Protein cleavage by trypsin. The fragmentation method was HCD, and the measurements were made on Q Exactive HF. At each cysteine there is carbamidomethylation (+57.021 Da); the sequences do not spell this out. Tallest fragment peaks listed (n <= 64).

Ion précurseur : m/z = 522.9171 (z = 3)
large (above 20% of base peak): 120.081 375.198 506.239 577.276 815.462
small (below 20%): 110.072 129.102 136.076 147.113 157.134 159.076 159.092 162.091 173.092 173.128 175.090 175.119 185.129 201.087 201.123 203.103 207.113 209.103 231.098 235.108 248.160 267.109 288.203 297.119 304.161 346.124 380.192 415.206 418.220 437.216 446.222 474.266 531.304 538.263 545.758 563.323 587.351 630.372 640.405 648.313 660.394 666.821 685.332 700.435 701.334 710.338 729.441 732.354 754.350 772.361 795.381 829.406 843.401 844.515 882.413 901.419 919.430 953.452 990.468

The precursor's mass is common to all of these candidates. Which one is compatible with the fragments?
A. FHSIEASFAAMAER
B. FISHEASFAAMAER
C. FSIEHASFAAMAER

Option C. b and y ions that find a matching peak: 14 for A, 14 for B and 17 for C.

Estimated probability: 99%
Explained peaks: imm. H = 110.072; imm. F = 120.081; internal-AS = 159.076; internal-AE-CO = 173.092; internal-SI-CO = 173.128; y1 = 175.119; internal-AE = 201.087; internal-SI = 201.123; a2 = 207.113; internal-HA = 209.103; b2 = 235.108; internal-EH = 267.109; y2 = 304.161; y3 = 375.198; internal-IEH = 380.192; y4 = 506.239; y10++ = 545.758; y5 = 577.276; y6 = 648.313; y12++ = 666.821; b6 = 685.332; y13-H2O++ = 701.334; y13++ = 710.338; b7-H2O = 754.350; b7 = 772.361; y7 = 795.381; y8 = 882.413; b8-H2O = 901.419; b8 = 919.430; y9 = 953.452; b9 = 990.468
Further peaks fit a co-eluting peptide: TEDIIADIR, charge 2, m/z 523.28; its peaks: b2 = 231.098; y2 = 288.203; b3 = 346.124; y4 = 474.266; y5 = 587.351; y6 = 700.435; y7 = 815.462